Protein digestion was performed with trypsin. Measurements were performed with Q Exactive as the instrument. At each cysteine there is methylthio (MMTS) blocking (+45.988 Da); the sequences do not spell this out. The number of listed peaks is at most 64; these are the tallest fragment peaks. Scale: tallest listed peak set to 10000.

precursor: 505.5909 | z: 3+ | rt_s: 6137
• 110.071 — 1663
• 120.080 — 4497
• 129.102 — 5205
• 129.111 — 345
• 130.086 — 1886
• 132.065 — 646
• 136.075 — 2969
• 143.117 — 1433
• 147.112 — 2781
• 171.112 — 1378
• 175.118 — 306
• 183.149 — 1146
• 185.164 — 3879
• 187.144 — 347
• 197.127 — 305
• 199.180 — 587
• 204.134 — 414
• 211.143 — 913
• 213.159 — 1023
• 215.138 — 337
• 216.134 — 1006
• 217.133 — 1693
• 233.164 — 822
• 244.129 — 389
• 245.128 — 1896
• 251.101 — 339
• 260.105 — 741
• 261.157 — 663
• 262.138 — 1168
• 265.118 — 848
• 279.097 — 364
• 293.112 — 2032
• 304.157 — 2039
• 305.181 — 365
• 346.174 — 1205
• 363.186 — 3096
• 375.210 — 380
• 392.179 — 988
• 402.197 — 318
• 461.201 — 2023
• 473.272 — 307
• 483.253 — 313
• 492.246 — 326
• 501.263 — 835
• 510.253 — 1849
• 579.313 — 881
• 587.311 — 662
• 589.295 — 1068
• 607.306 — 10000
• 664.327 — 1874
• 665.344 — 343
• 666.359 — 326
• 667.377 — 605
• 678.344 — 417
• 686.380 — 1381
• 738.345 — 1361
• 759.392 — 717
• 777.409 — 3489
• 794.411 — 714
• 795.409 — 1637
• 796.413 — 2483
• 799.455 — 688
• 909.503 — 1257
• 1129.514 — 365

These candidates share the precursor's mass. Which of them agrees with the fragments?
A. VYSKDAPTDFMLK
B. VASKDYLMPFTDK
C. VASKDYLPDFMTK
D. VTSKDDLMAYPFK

B
Matched b and y ions: 2 for A, 12 for B, 7 for C and 2 for D.

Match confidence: very strong
Peak assignments: 147.112 = y1, 262.138 = y2, 363.186 = y3, 510.253 = y4, 607.306 = y5, 304.157 = y5^2, 738.345 = y6, 1129.514 = y9, 171.112 = b2, 501.263 = b5, 664.327 = b6, 777.409 = b7, 129.102 = y1-H2O, 130.086 = y1-NH3, 244.129 = y2-H2O, 492.246 = y4-H2O, 589.295 = y5-H2O, 483.253 = b5-H2O, 143.117 = a2, 473.272 = a5, 216.134 = internal-SK, 217.133 = internal-PF-CO, 245.128 = internal-PF, 251.101 = internal-DY-CO, 279.097 = internal-DY, 346.174 = internal-PFT, 392.179 = internal-DYL, 402.197 = internal-ASKD, 461.201 = internal-PFTD, 120.080 = imm(F), 136.075 = imm(Y)